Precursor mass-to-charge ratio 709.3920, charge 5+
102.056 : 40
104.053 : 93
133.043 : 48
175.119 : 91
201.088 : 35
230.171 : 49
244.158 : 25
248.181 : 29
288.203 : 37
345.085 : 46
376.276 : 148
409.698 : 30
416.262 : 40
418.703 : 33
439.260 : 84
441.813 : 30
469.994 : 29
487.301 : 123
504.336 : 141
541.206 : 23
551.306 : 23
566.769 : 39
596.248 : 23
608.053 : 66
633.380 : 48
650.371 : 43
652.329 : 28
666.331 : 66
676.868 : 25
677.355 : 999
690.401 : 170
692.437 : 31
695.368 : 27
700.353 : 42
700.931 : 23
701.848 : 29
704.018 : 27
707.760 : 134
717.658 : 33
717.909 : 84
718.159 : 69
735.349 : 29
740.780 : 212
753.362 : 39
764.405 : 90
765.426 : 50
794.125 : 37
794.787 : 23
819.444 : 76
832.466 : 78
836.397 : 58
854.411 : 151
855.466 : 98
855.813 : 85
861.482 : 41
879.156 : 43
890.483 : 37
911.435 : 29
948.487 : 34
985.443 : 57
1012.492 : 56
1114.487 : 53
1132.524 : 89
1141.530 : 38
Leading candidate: (+229.16)-K(+229.16)VPVPAK(+229.16)PETSPSDVC(+57.02)DSAAEGEQK(+229.16)
Estimated confidence: 99%
Next best: none in contention
Modified residues: a TMT 6/10/11-plex tag on the N-terminus, a TMT 6/10/11-plex tag on K1, a TMT 6/10/11-plex tag on K7, carbamidomethylation on C16 and a TMT 6/10/11-plex tag on K25 | Elemental formula: C142[13C]16H260N34[15N]4O50S | Theoretical neutral mass: 3541.9109 Da | Cleavages seen: 14 of 24 | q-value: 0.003 | Order taken from the database: K1-V4, P5-K7, P8-S11, P12-D14
Assigned peaks:
740.780: b15(3+)
690.401: y4
376.276: y1
504.336: y2
707.760: b14(3+)
832.466: b17(3+)
819.444: y5
608.053: b11(3+)
230.171: intact tag
633.380: y3
133.043: immonium C(cam)
861.482: b18(3+)
102.056: immonium E
794.125: b16(3+)
890.483: y6
441.813: b4(2+)
469.994: b7(3+)
244.158: y2-NH3(2+)

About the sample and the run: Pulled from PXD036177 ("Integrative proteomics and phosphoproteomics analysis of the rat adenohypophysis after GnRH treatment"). Taxonomy: Rattus norvegicus. Conditions of this sample: material: adenohypophysis; multiplexed conditions: negative control and GnRH (gonadorelin) treated. The proteins underwent trypsin digestion. Recorded with HCD fragmentation (instrument: Q Exactive HF).